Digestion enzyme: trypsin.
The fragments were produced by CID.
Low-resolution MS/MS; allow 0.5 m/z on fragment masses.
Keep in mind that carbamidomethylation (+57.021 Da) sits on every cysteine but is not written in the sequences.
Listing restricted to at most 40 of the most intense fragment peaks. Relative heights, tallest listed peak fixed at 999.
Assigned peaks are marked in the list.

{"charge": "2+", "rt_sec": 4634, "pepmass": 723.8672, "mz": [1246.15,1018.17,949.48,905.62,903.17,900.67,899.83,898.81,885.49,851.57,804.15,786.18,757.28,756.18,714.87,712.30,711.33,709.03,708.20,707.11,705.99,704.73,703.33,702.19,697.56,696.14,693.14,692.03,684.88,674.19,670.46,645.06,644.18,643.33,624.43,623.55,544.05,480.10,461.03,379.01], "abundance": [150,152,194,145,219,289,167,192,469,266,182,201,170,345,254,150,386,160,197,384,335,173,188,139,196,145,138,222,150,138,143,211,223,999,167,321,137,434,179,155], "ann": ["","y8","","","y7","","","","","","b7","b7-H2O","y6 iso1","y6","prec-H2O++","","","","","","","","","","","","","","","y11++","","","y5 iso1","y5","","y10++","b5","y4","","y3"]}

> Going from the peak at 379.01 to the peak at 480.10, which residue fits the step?
Measured gap 101.09 versus residue mass 101.05: a match to threonine (T).

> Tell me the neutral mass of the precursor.
With 1.00728 as the proton mass, (m/z − 1.00728) × 2 = 1445.720 Da.

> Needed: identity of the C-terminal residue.
Arginine, i.e. R.

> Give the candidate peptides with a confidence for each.
VTLDDFIYTGFR
Posterior probability: 99%

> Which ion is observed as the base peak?
The peak at m/z 643.33 belongs to y5, i.e. the last 5 residues (YTGFR), charge 1+.

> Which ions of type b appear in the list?
b5 and b7.

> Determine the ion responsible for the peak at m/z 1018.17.
It is y8 at m/z 1018.17: the last 8 residues (DFIYTGFR), charge 1+.

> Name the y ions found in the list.
y3, y4, y5, y6, y7, y8, y10 and y11.